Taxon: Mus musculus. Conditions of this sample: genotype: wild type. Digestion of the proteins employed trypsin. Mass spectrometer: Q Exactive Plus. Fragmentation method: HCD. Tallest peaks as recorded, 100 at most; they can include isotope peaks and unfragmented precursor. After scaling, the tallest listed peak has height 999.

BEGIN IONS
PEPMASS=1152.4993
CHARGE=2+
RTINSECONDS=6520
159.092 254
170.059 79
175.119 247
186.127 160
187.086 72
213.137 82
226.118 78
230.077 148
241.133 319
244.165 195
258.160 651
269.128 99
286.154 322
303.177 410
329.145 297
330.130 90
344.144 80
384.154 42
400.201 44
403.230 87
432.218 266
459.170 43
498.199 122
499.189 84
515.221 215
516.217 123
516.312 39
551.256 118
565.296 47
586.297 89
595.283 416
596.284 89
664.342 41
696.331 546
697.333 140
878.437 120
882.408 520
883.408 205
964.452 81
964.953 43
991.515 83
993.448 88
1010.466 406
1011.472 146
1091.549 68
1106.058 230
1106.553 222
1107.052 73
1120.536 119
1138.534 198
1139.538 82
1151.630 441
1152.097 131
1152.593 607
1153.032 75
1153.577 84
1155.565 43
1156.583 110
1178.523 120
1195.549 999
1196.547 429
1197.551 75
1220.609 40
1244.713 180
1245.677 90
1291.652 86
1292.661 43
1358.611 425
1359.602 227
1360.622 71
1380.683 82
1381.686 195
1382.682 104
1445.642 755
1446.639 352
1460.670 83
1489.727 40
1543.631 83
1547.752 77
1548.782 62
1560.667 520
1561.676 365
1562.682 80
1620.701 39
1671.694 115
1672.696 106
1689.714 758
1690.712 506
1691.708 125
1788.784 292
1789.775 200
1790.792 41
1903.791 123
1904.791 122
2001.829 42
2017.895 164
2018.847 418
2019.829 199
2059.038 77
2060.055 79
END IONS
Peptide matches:
* WVN(+0.98)DVEDSYGQQWTYEQR | good
* WVNDVEDSYGQQWTYEQR selected as M+1 | speculative
A deamidated peptide is hard to tell from a heavier isotope of the unmodified one.
Mods: deamidation on N3 | Molecular formula: C102H138N26O36 | Monoisotopic mass: 2302.9767 Da | Precursor mass error: +3.2 ppm | Intensity explained: 64% | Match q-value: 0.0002 | Taxon: Mus musculus | Precursor neutral mass: 2302.984 Da | Residues the ladder does not order: W1-V2
Peaks accounted for for the leading candidate:
159.092: immonium W
175.119: y1
258.160: a2
286.154: b2
303.177: y2
330.130: internal VN(+0.98)D
344.144: internal DVE
384.154: b3-NH3
432.218: y3
459.170: internal N(+0.98)DVE
498.199: b4-H2O
595.283: y4
596.284: y4 isotope
696.331: y5
697.333: y5 isotope
882.408: y6
883.408: y6 isotope
993.448: y7-NH3
1010.466: y7
1011.472: y7 isotope
1138.534: y8
1139.538: y8 isotope
1178.523: y9-NH3
1195.549: y9
1196.547: y9 isotope
1197.551: y9 2nd isotope
1358.611: y10
1445.642: y11
1446.639: y11 isotope
1543.631: y12-NH3
1560.667: y12
1561.676: y12 isotope
1562.682: y12 2nd isotope
1671.694: y13-H2O
1672.696: y13-H2O isotope
1689.714: y13
1690.712: y13 isotope
1691.708: y13 2nd isotope
1788.784: y14
1789.775: y14 isotope
1790.792: y14 2nd isotope
1903.791: y15
1904.791: y15 isotope
2001.829: b16
2018.847: y16